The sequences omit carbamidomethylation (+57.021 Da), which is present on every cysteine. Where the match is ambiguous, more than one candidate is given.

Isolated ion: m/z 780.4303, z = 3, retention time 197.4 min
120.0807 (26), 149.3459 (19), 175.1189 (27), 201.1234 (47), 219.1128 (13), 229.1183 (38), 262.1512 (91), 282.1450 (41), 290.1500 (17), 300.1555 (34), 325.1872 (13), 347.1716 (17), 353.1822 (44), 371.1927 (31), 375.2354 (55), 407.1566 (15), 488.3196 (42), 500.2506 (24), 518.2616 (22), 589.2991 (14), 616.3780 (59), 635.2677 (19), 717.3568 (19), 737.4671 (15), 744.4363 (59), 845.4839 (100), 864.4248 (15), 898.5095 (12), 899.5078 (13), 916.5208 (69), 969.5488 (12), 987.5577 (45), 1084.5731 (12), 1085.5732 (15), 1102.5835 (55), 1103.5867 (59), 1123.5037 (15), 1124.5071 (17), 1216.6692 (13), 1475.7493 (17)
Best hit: none found
Neutral mass: 2338.269 Da

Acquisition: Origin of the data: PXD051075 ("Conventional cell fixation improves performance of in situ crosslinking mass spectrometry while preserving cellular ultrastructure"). The study covers Escherichia coli and Homo sapiens. Experimental condition: strain: A549; material: cells; treatment: 4% formaldehyde fixation; dose: 1 mM labeling reagent; time: 30 min labeling; medium: Ham's F-12K with 10% FBS. Protease for the digest: trypsin. Note that the data were acquired on Orbitrap Eclipse with HCD fragmentation.